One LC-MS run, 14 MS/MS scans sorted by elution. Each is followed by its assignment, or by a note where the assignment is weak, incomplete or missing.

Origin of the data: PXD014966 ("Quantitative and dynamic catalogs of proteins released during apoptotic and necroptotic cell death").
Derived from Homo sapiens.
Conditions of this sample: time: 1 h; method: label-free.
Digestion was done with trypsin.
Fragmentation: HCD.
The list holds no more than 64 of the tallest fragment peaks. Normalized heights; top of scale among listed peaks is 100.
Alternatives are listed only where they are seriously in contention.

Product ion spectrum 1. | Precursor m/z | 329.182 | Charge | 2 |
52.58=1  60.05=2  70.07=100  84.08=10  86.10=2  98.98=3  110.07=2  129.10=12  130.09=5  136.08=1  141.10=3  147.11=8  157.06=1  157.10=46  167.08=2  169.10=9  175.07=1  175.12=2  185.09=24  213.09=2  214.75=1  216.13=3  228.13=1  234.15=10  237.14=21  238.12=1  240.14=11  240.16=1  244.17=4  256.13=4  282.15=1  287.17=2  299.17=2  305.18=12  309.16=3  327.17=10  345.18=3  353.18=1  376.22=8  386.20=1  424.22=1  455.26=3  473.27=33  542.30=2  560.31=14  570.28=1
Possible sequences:
* PSPAASK [99%]
Ions assigned:
mz,ion
70.07,immonium P
157.10,a(2)
473.27,y(5)
185.09,b(2)
237.14,y(5)(2+)
560.31,y(6)
305.18,y(3)
129.10,y(1)-18
240.14,int. PAA
327.17,int. SPAA
234.15,y(2)
84.08,immonium K-17
169.10,int. PA
376.22,y(4)
147.11,y(1)
130.09,y(1)-17
256.13,int. SPA
141.10,int. PA-28
216.13,y(2)-18
455.26,y(5)-18
542.30,y(6)-18
167.08,b(2)-18
60.05,immonium S
287.17,y(3)-18
238.12,int. SPA-18
353.18,b(4)
228.13,y(5)-18(2+)
282.15,b(3)
424.22,b(5)

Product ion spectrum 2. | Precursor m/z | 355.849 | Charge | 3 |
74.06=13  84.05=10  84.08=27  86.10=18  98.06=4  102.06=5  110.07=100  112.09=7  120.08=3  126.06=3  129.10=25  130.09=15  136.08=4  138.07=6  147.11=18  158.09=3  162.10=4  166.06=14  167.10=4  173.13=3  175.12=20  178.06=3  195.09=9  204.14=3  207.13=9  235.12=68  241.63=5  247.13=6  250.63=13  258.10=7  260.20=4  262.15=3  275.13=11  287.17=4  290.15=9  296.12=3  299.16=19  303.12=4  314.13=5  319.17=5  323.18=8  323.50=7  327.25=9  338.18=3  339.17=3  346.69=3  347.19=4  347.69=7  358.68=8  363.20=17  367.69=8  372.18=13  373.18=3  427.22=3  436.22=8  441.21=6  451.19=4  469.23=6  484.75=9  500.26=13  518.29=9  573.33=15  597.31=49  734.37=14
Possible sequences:
* PPHHPHTSR [99%]
Ions assigned:
mz,ion
110.07,immonium H
235.12,b(4)(2+)
597.31,y(5)
175.12,y(1)
299.16,y(5)(2+)
363.20,y(3)
734.37,y(6)
500.26,y(4)
250.63,y(4)(2+)
372.18,int. PHH
74.06,immonium T
275.13,int. HH
290.15,y(5)-18(2+)
484.75,y(8)(2+)
358.68,y(6)-18(2+)
436.22,y(7)(2+)
367.69,y(6)(2+)
112.09,immonium R-17
323.50,y(8)(3+)
469.23,b(4)
247.13,int. HH-28
241.63,y(4)-18(2+)
262.15,y(2)
158.09,y(1)-17
427.22,y(7)-18(2+)

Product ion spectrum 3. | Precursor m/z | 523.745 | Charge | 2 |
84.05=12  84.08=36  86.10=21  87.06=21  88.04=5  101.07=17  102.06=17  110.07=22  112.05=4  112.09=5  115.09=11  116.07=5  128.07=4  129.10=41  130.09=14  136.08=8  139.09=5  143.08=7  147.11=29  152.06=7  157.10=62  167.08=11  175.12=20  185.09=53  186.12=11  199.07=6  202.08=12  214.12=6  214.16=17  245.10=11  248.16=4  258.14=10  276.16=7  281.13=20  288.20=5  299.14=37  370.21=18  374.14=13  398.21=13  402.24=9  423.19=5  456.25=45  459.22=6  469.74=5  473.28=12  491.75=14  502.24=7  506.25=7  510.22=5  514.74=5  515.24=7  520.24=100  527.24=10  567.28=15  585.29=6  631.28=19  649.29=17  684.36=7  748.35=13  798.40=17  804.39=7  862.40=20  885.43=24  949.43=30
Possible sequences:
* PSNVEPM[Oxidation]EK [99%]
Ions assigned:
mz,ion
520.24,y(4)
157.10,a(2)
185.09,b(2)
456.25,y(4)-64
129.10,y(1)-18
299.14,b(3)
84.08,immonium K-17
949.43,y(8)
147.11,y(1)
885.43,y(8)-64
87.06,immonium N
862.40,y(7)
281.13,b(3)-18
631.28,y(5)-18
370.21,a(4)
649.29,y(5)
798.40,y(7)-64
102.06,immonium E
491.75,prec-64(2+)
130.09,y(1)-17
398.21,b(4)
374.14,int. EPM[Oxidation]
748.35,y(6)
84.05,immonium E-18
202.08,int. SN
186.12,int. NV-28
245.10,int. PM[Oxidation]
167.08,b(2)-18
527.24,b(5)
258.14,y(2)-18
276.16,y(2)
684.36,y(6)-64
502.24,y(4)-18
515.24,prec-18(2+) 13C
585.29,y(5)-64
214.12,int. NV
514.74,prec-18(2+)
423.19,y(3)
510.22,b(5)-17

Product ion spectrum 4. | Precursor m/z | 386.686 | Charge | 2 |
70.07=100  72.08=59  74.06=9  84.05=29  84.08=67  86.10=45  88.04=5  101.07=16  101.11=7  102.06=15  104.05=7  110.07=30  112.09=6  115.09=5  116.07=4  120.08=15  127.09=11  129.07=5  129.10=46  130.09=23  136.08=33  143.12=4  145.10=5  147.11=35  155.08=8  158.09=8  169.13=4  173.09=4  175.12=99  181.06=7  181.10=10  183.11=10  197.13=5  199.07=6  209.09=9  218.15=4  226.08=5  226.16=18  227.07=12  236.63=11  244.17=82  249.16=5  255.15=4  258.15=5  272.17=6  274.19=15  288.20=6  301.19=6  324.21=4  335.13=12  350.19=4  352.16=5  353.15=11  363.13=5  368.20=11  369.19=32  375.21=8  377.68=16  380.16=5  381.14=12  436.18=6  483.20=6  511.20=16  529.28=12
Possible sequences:
* QDGPMPK [99%]
Ions assigned:
mz,ion
70.07,immonium P
244.17,y(2)
84.08,immonium K-17
129.10,y(1)-18
147.11,y(1)
84.05,immonium Q-17
130.09,y(1)-17
226.16,y(2)-18
101.07,a(1)
377.68,prec-18(2+)
511.20,b(5)-18
227.07,b(2)-17
381.14,b(4)-17
529.28,y(5)
236.63,y(4)(2+)
375.21,y(3)
101.11,immonium K
104.05,immonium M
380.16,b(4)-18
226.08,b(2)-18
88.04,immonium D

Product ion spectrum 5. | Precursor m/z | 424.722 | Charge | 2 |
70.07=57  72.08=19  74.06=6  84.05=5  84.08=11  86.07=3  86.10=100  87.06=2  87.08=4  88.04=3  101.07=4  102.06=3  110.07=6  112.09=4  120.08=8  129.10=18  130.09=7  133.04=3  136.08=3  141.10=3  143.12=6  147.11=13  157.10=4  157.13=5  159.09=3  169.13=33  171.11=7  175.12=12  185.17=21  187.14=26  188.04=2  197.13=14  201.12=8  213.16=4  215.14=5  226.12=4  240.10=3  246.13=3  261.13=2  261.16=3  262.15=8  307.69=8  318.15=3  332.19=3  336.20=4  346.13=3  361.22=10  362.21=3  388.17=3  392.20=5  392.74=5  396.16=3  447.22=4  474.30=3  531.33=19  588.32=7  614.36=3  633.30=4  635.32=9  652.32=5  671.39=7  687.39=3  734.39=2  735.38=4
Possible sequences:
* PVLM[Oxidation]MNK [45%]
* anything else [55%]
Ions assigned:
mz,ion
86.10,immonium L/I
70.07,immonium P
169.13,a(2)
185.17,int. VL-28
72.08,immonium V
129.10,y(1)-18
197.13,b(2)
147.11,y(1)
84.08,immonium K-17
130.09,y(1)-17
588.32,y(5)-64
652.32,y(5)
392.20,y(3)
213.16,int. VL
318.15,y(5)-17(2+)
261.16,y(2)
687.39,y(6)-64
87.06,immonium N
261.13,int. LM[Oxidation]

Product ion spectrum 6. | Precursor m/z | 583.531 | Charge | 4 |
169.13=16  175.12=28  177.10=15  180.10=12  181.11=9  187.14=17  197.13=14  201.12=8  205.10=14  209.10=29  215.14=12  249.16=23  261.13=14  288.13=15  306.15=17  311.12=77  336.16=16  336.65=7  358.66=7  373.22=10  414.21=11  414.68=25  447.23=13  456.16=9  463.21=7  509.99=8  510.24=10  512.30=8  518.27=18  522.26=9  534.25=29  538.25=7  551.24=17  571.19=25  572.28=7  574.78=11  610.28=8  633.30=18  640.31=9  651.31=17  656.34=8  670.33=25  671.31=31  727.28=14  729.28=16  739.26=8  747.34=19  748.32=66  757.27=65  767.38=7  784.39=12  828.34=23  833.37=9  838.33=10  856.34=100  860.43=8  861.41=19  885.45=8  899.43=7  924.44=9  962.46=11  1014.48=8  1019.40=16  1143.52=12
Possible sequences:
* YLHAPDHGTPVEETLHAC[Carbamidomethyl]QR [99%]
Ions assigned:
mz,ion
671.31,y(5)
534.25,y(4)
175.12,y(1)
670.33,y(11)(2+)
249.16,a(2)
336.16,y(5)(2+)
447.23,y(11)(3+)
784.39,y(6)
1143.52,y(9)
414.21,b(3)
885.45,y(7)
1014.48,y(8)
899.43,b(16)(2+)
463.21,y(3)
767.38,y(6)-17

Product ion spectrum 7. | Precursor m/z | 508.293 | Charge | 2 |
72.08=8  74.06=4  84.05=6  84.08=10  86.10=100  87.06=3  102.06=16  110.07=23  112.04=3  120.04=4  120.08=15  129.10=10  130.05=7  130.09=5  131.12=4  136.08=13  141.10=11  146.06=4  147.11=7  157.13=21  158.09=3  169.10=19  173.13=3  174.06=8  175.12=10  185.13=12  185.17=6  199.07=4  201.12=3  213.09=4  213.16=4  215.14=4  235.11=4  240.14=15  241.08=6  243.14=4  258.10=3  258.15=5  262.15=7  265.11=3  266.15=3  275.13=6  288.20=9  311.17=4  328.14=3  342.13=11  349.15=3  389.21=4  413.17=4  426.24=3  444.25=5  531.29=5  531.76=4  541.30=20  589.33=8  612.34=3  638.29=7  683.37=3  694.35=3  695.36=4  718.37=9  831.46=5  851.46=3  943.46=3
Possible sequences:
* ALIESLNQK [80%]
* anything else [20%]
Ions assigned:
mz,ion
86.10,immonium L/I
157.13,a(2)
102.06,immonium E
185.13,b(2)
84.08,immonium K-17
129.10,y(1)-18
718.37,y(6)
589.33,y(5)
147.11,y(1)
84.05,immonium E-18
831.46,y(7)
130.09,y(1)-17
258.15,y(2)-17
389.21,y(3)
87.06,immonium N
851.46,b(8)-18

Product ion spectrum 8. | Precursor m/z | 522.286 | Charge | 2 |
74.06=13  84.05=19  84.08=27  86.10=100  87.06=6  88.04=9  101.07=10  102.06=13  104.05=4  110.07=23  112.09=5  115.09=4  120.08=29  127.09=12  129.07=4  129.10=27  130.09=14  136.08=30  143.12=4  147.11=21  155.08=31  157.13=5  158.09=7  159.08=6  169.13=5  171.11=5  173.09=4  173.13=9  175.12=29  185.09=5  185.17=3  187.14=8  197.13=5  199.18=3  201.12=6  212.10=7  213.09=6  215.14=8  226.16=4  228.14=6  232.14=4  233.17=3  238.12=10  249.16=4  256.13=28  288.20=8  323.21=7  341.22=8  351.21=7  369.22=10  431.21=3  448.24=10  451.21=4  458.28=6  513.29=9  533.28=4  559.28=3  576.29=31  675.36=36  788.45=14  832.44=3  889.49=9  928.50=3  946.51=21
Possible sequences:
* PGTLVQC[Carbamidomethyl]LR [99%]
Ions assigned:
mz,ion
86.10,immonium L/I
675.36,y(5)
155.08,b(2)
576.29,y(4)
175.12,y(1)
256.13,b(3)
946.51,y(8)
84.05,immonium Q-17
788.45,y(6)
74.06,immonium T
127.09,a(2)
369.22,b(4)
101.07,immonium Q
238.12,b(3)-18
448.24,y(3)
513.29,prec-18(2+)
889.49,y(7)
215.14,int. TL
341.22,a(4)
187.14,int. TL-28
288.20,y(2)
351.21,b(4)-18
158.09,y(1)-17
159.08,int. GT
228.14,a(3)
197.13,int. TL-18
112.09,immonium R-17
928.50,y(8)-18
431.21,y(3)-17

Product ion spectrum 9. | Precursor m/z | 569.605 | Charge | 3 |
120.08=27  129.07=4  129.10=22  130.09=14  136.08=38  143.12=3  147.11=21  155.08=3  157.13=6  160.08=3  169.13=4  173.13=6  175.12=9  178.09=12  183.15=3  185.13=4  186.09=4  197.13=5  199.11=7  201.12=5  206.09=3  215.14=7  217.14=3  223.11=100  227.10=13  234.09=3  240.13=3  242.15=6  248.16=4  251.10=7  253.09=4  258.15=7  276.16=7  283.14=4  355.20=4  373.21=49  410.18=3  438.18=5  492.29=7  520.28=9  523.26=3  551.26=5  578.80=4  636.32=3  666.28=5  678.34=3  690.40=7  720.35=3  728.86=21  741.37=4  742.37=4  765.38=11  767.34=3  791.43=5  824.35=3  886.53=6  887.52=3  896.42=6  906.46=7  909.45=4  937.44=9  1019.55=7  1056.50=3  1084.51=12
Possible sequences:
* SYGQDHLDTGLFPEK [99%]
Ions assigned:
mz,ion
223.11,a(2)
373.21,y(3)
136.08,immonium Y
120.08,immonium F
129.10,y(1)-18
728.86,y(13)(2+)
147.11,y(1)
130.09,y(1)-17
227.10,int. PE
520.28,y(4)
199.11,int. PE-28
1019.55,y(9)
258.15,y(2)-18
906.46,y(8)
251.10,b(2)
276.16,y(2)
791.43,y(7)
438.18,int. GQDH
578.80,y(10)(2+)
355.20,y(3)-18
186.09,int. GQ
253.09,int. DH
636.32,y(11)(2+)
720.35,y(13)-17(2+)

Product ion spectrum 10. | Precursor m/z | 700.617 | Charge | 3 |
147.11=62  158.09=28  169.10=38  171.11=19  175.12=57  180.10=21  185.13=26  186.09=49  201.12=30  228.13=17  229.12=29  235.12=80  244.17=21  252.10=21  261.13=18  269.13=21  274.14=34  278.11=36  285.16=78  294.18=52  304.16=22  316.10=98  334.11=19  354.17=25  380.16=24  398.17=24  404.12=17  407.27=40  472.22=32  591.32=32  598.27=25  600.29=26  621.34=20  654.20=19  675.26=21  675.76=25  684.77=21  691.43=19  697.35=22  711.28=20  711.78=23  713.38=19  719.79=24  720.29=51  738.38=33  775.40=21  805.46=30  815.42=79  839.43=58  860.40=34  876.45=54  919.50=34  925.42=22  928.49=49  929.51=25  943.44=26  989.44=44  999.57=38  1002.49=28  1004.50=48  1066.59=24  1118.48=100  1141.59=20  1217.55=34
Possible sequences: unknown

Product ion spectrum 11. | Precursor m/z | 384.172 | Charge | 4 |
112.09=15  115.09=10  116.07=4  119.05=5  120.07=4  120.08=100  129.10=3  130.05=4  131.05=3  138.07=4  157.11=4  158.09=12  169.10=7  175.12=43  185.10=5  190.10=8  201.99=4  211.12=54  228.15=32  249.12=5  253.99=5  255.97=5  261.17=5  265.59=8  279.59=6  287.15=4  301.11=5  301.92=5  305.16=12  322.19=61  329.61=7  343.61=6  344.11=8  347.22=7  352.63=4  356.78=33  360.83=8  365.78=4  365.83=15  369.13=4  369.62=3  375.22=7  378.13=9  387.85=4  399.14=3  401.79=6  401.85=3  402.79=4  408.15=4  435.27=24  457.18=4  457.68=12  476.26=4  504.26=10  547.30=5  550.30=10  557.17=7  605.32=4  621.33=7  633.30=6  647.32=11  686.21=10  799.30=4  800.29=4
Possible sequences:
* ARFEELNADLFR with an iron(III) ion in place of three protons (+52.911 Da) (unlocalised) [90%]
Ions assigned:
mz,ion
120.08,immonium F
322.19,y(2)
211.12,b(2)-17
175.12,y(1)
228.15,b(2)
435.27,y(3)
112.09,immonium R-17
158.09,y(1)-17
305.16,y(2)-17
550.30,y(4)
686.21,b(5)
375.22,b(3)
621.33,y(5)
347.22,a(3)
557.17,b(4)
343.61,b(5)(2+)
301.11,int. NAD
457.18,b(7)(2+)
157.11,y(1)-18
799.30,b(6)

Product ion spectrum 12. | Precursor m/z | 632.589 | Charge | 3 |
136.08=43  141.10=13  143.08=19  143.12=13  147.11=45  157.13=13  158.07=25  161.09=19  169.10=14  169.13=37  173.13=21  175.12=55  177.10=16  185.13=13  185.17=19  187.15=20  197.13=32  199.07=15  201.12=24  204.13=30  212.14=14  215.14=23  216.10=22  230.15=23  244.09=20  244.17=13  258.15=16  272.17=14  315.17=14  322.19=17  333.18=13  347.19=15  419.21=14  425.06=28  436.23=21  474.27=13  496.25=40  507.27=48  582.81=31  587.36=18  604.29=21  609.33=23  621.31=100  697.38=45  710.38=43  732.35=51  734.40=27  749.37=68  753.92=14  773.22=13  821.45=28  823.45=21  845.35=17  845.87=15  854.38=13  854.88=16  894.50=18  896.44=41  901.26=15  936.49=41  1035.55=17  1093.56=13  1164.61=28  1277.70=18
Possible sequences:
* NEQAFEEVFQNANFR, carrying an iron(III) ion in place of three protons (+52.911 Da) at an undetermined site [90%]
Ions assigned:
mz,ion
621.31,y(5)
749.37,y(6)
175.12,y(1)
732.35,y(6)-17
507.27,y(4)
896.44,y(7)
425.06,b(3)
436.23,y(3)
604.29,y(5)-17
322.19,y(2)
901.26,b(7)
419.21,y(3)-17

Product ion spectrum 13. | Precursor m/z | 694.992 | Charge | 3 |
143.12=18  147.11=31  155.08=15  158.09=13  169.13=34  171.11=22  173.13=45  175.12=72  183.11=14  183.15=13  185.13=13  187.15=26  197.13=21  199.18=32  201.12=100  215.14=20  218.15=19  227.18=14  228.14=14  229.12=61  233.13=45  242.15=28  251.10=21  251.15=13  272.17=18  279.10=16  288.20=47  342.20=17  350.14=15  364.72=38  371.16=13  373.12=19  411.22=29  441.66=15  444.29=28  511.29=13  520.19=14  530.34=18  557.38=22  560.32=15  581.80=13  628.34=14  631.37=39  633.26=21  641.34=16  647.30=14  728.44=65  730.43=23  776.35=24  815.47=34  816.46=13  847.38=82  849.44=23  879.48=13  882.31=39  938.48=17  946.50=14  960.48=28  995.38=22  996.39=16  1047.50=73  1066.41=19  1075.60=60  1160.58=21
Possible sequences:
* GAILSEEELAAMSPTAAAVAK with an iron(III) ion in place of three protons (+52.911 Da); the site is not settled [90%]
Ions assigned:
mz,ion
201.12,y(2)-17
728.44,y(8)
631.37,y(7)
882.31,b(8)
364.72,y(8)(2+)
815.47,y(9)
147.11,y(1)
242.15,b(3)
995.38,b(9)
218.15,y(2)
1066.41,b(10)
530.34,y(6)
946.50,y(10)
511.29,int. PTAAAV

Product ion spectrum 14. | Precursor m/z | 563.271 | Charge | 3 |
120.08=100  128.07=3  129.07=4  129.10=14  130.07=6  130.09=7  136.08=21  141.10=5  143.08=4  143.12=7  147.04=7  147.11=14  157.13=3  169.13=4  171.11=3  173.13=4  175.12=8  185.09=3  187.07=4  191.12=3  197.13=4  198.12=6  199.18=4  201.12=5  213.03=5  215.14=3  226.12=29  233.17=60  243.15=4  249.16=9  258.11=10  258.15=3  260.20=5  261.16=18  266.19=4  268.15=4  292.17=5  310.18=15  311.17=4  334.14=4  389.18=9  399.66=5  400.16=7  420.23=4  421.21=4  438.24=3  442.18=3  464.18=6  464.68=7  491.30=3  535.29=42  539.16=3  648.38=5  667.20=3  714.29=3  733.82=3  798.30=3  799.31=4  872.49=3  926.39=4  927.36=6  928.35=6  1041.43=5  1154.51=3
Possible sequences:
* LFADAVQELLPQYK with an iron(III) ion in place of three protons (+52.911 Da); the site is not settled [90%]
Ions assigned:
mz,ion
120.08,immonium F
233.17,a(2)
535.29,y(4)
226.12,int. PQ
136.08,immonium Y
261.16,b(2)
310.18,y(2)
147.11,y(1)
129.10,y(1)-18
258.11,int. QE
389.18,int. PQY
143.12,int. AV-28
130.09,y(1)-17
927.36,b(8)
198.12,int. PQ-28
648.38,y(5)
292.17,y(2)-18
420.23,y(3)-18
243.15,b(2)-18
421.21,y(3)-17
268.15,y(4)(2+)
438.24,y(3)
798.30,b(7)
872.49,y(7)-18
171.11,int. AV